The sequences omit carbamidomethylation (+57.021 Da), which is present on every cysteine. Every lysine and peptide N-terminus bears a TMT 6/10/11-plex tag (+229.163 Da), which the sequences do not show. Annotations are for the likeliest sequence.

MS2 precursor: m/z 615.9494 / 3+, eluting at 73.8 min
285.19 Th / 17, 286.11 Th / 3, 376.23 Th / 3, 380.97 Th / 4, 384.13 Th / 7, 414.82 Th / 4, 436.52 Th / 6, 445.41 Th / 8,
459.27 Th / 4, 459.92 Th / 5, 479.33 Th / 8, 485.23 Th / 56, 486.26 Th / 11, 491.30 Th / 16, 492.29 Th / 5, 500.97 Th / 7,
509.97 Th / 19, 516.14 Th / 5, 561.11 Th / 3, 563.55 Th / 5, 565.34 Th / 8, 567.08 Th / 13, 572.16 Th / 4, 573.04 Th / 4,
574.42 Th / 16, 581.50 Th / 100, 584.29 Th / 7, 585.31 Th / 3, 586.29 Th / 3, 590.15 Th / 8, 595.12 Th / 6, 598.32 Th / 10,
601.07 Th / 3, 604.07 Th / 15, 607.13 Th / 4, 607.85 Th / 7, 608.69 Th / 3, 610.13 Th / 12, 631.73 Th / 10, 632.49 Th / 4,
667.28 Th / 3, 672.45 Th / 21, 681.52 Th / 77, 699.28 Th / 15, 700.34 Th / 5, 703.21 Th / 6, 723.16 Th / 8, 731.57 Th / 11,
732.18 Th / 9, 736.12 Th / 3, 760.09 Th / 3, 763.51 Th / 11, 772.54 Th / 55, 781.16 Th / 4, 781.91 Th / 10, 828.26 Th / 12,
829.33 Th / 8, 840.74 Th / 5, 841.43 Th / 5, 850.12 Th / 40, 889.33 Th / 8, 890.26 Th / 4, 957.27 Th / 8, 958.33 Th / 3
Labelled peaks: 285.19 (y2 +HE), 384.13 (y3 +V), 485.23 (y4 +T), 584.29 (y5 +V), 699.28 (y6 +D), 828.26 (y7 +E), 414.82 (y7(2+)), 479.33 (y8(2+) +E), 491.30 (b2 +FN), 889.33 (b6), 509.97 (b7(2+) +E), 574.42 (b8(2+) +E), 631.73 (b9(2+) +D), 681.52 (b10(2+) +V), 732.18 (b11(2+) +T), 850.12 (b13(2+) +VH), 565.34 (b8-H2O(2+)), 672.45 (b10-H2O(2+)), 772.54 (b12-H2O(2+)), 610.13 (precursor-H2O(3+)), 486.26 (y4+i), 492.29 (b2+i), 585.31 (y5+i), 700.34 (y6+i), 829.33 (y7+i), 890.26 (b6+i)
Peptide matches:
* FNPDGEEEDVTVHE (very strong, 99%)
PTMs: only the fixed ones
Formula: C76[13C]4H117N18[15N]O31
Calculated monoisotopic mass: 1844.8267 Da
Precursor error: -0.2 ppm
Backbone bonds with an ion: 9 of 13
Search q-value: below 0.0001
Source protein: Centrosomal protein of 170 kDa (Cep170, Q6A065)
Order not fixed by the main ion series: F1-N2, P3-E6

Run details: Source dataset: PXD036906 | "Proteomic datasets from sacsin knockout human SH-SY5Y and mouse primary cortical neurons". Species of origin: Mus musculus. Digestion enzyme: trypsin. The peptide ions were fragmented by CID. MS2 resolution: low (0.5 m/z tolerance).